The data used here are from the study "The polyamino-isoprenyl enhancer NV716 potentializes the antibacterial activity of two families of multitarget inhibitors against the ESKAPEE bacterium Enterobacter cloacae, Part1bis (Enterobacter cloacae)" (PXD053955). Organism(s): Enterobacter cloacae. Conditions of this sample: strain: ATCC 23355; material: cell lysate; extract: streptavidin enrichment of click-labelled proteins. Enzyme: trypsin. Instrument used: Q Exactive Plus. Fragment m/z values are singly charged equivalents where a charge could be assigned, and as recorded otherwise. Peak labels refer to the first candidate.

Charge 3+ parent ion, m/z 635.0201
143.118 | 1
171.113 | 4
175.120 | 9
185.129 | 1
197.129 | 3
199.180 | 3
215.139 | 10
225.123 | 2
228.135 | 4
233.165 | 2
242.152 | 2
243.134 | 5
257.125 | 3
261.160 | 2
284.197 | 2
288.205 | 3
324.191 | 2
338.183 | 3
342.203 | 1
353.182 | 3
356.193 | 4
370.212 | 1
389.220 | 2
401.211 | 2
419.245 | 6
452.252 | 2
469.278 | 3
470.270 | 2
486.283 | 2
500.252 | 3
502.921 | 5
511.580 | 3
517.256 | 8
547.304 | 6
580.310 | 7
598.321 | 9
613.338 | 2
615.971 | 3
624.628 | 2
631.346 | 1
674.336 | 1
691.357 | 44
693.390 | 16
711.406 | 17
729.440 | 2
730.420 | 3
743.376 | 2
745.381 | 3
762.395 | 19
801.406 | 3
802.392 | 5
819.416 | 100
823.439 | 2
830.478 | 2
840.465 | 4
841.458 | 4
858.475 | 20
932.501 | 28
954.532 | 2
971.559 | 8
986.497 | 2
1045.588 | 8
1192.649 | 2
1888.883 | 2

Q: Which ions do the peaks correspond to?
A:
y1 +R: 175.120
y2 +L: 288.205
y3 +M: 419.245
y4 +Q: 547.304
y6 +GS: 691.357
y7 +A: 762.395
y8 +G: 819.416
y9 +L: 932.501
y10 +L: 1045.588
y11 +F: 1192.649
b2 +EI: 243.134
b3 +V: 342.203
b5 +QQ: 598.321
b6 +L: 711.406
b7 +F: 858.475
b8 +L: 971.559
y6-NH3: 674.336
y8-H2O: 801.406
y8-NH3: 802.392
y8-H2O^2: 401.211
b2-H2O: 225.123
b3-H2O: 324.191
b4-H2O: 452.252
b5-H2O: 580.310
b6-H2O: 693.390
b7-H2O: 840.465
b8-NH3: 954.532
a2: 215.139
a7: 830.478
int. LG-CO: 143.118
int. LG: 171.113
int. VQ: 228.135
int. LF-CO: 233.165
int. QL: 242.152
int. QQ: 257.125
int. LF: 261.160
int. LLG: 284.197
int. VQQ: 356.193
int. QQL: 370.212
int. QLF: 389.220
int. IVQQ: 469.278
b7-H2O 13C: 841.458

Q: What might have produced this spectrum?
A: EIVQQLFLLGAGSQMLR (0.99)

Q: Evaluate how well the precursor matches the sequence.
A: The m/z should be 635.0205 in theory, so the error is -0.6 ppm.

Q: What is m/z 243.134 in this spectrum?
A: That peak, m/z 243.134, is b2: the first 2 residues (EI), charge 1+.

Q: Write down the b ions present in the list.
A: b2, b3, b5, b6, b7 and b8.

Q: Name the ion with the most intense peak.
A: m/z 819.416 is assigned as y8, that is, the last 8 residues (GAGSQMLR), charge 1+.